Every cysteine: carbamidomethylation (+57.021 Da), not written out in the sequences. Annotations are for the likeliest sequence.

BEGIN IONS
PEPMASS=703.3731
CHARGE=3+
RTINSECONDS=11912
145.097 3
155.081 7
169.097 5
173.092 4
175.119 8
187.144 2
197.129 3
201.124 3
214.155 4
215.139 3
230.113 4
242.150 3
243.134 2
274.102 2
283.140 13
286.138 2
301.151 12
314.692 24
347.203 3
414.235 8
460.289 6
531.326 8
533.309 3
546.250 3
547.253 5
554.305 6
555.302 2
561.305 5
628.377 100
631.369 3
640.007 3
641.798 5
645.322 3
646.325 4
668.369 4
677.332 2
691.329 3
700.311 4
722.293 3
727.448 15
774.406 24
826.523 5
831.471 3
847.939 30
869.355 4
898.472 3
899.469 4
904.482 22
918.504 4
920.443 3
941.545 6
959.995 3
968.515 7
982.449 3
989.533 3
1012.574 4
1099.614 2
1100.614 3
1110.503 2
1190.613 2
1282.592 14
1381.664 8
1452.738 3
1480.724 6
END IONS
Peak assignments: 175.119: y1 +R | 347.203: y3 +TA | 460.289: y4 +L | 531.326: y5 +A | 628.377: y6 +P | 314.692: y6^2+ | 727.448: y7 +V | 826.523: y8 +V | 941.545: y9 +D | 1012.574: y10 +A | 1099.614: y11 +S | 774.406: y15^2+ | 847.939: y16^2+ +F | 904.482: y17^2+ +I | 968.515: y18^2+ +Q | 173.092: b2 +AT | 301.151: b3 +Q | 414.235: b4 +I | 561.305: b5 +F | 1282.592: b12 | 1381.664: b13 +V | 1480.724: b14 +V | 959.995: y18-NH3^2+ | 155.081: b2-H2O | 283.140: b3-H2O | 145.097: a2 | 533.309: a5 | 1452.738: a14 | 169.097: internal-PA | 187.144: internal-TL-CO | 197.129: internal-VP | 201.124: internal-LS | 214.155: internal-QI-CO | 215.139: internal-TL | 230.113: internal-TQ | 242.150: internal-QI | 274.102: internal-SAD | 286.138: internal-ADV
Peptide candidates:
- ATQIFPDTLSADVVPALTAR + a sodium ion in place of a proton (+21.982 Da) (site open) (confidence 90%)
Measured neutral mass: 2107.097 Da

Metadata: For digestion, trypsin was used. Acquisition: HCD on Q Exactive.